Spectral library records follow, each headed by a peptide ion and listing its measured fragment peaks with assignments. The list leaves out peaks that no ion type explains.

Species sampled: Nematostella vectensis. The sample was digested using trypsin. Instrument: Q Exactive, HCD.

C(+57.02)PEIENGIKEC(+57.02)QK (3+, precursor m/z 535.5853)
129.102: 999 = y1-H2O / 133.043: 473 = a1 / 674.329: 402 = y11(2+) / 147.113: 400 = y1 /
529.582: 392 = precursor-H2O(3+) / 482.243: 369 = y12(3+) / 692.337: 361 = y5 / 722.857: 324 = y12(2+) /
130.087: 317 = y1-NH3 / 609.811: 271 = y10(2+) / 553.269: 253 = y9(2+) / 665.329: 222 = y11-H2O(2+) /
544.263: 166 = y9-H2O(2+) / 488.747: 158 = y8(2+) / 564.242: 145 = y4 / 258.145: 103 = y2-NH3
Confidence in the match: 0.99

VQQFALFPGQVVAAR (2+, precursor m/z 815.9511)
797.462: 999 = y8 / 944.530: 575 = y9 / 228.134: 333 = b2 / 1057.616: 318 = y10 /
1128.651: 280 = y11 / 1275.720: 212 = y12 / 356.193: 178 = b3 / 242.150: 155 = internal-VAA /
341.218: 144 = internal-VVAA / 347.171: 112 = internal-QFA / 700.415: 106 = y7 / 1403.776: 100 = y13 /
175.119: 88 = y1 / 257.125: 85 = internal-QQ / 276.134: 81 = internal-QF / 120.081: 73 = imm(F) /
211.108: 71 = b2-NH3 / 171.113: 63 = internal-VA / 143.118: 59 = internal-VA-CO / 317.192: 55 = y3 /
503.262: 54 = b4 / 332.197: 53 = internal-FAL / 687.386: 48 = b6 / 460.254: 42 = internal-QFAL /
248.139: 42 = internal-QF-CO / 574.297: 41 = b5 / 200.139: 39 = a2
Confidence in the match: 0.90

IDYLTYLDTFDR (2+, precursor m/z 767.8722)
136.076: 999 = imm(Y) / 1030.481: 507 = y8 / 392.181: 327 = b3 / 929.436: 318 = y7 /
229.118: 267 = b2 / 175.119: 265 = y1 / 120.081: 223 = imm(F) / 538.263: 197 = y4 /
653.288: 149 = y5 / 1143.564: 147 = y9 / 249.160: 134 = internal-YL-CO / 201.123: 134 = a2 /
215.139: 97 = internal-LT / 1306.628: 78 = y10 / 187.144: 71 = internal-LT-CO / 251.103: 70 = internal-DY-CO /
1421.653: 64 = y11 / 279.098: 60 = internal-DY / 277.155: 59 = internal-YL / 864.456: 46 = b7-H2O /
493.227: 45 = internal-DYLT / 217.082: 43 = internal-DT
Confidence in the match: 0.99

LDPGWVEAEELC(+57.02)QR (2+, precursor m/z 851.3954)
1034.452: 999 = y8 / 1133.524: 903 = y9 / 737.340: 848 = y12(2+) / 341.161: 659 = internal-PGW /
159.091: 629 = imm(W) / 905.415: 558 = y7 / 834.386: 345 = y6 / 569.275: 344 = b5 /
175.119: 315 = y1 / 705.339: 288 = y5 / 440.230: 269 = internal-PGWV / 155.082: 253 = internal-PG /
1376.612: 248 = y11 / 244.108: 219 = internal-GW / 576.294: 199 = y4 / 1319.608: 179 = y10 /
668.337: 153 = b6 / 728.335: 74 = y12-H2O(2+) / 997.444: 72 = b9 / 201.123: 72 = a2 /
229.118: 65 = b2 / 274.122: 65 = internal-LC(+57.02) / 303.180: 63 = y2 / 1016.456: 62 = y8-H2O /
383.194: 62 = b4 / 463.211: 60 = y3 / 243.135: 60 = internal-EL
Confidence in the match: 0.99

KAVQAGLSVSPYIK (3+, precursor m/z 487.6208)
129.102: 999 = y1-H2O / 607.345: 596 = y5 / 793.445: 480 = y7 / 136.076: 471 = imm(Y) /
555.325: 470 = b6 / 520.313: 406 = y4 / 147.113: 320 = y1 / 260.197: 207 = y2 /
668.406: 190 = b7 / 388.710: 189 = y7-NH3(2+) / 706.411: 188 = y6 / 130.087: 175 = y1-NH3 /
348.155: 172 = internal-SPY / 538.299: 161 = b6-NH3 / 737.432: 148 = b8-H2O / 427.271: 134 = b4 /
423.259: 117 = y3 / 755.438: 112 = b8 / 776.421: 109 = y7-NH3 / 374.205: 107 = internal-PYI /
200.139: 101 = b2
Confidence in the match: 0.99